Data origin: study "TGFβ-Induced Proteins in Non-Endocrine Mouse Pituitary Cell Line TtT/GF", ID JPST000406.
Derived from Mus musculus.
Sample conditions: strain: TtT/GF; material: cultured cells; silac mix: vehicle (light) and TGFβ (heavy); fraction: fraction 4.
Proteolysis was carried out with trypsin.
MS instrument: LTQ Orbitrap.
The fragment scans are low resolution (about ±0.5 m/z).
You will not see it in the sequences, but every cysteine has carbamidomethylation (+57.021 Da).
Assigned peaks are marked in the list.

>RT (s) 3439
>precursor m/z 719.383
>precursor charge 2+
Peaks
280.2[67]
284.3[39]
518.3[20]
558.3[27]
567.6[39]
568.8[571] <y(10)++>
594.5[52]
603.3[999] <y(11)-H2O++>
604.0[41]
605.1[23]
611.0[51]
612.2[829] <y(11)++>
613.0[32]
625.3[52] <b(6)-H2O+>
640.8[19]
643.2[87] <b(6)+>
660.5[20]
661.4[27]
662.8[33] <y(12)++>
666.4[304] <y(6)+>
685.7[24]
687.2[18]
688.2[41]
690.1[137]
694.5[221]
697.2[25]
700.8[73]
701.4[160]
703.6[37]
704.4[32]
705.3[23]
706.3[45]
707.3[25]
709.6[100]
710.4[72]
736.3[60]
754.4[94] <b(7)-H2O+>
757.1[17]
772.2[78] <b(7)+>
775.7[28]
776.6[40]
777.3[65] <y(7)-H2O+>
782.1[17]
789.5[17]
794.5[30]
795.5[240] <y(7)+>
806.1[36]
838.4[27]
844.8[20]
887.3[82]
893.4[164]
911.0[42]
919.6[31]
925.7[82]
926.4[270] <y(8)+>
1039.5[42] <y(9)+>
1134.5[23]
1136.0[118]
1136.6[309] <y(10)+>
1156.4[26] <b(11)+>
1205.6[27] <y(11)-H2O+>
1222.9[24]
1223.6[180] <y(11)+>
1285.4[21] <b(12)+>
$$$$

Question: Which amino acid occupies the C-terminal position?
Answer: Lysine, K.

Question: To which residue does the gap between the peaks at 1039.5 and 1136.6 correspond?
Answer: The two peaks differ by 97.1; this matches proline (P), residue mass 97.1.

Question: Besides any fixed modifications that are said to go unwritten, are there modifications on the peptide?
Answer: Yes, a heavy SILAC label on K13.

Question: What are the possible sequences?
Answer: ITSPLMEPSSIEK[Label:13C(6)] [0.99]

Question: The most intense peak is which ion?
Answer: At m/z 603.3 the ion is y(11)-H2O++, which denotes the last 11 residues (SPLMEPSSIEK), charge 2+ after loss of water.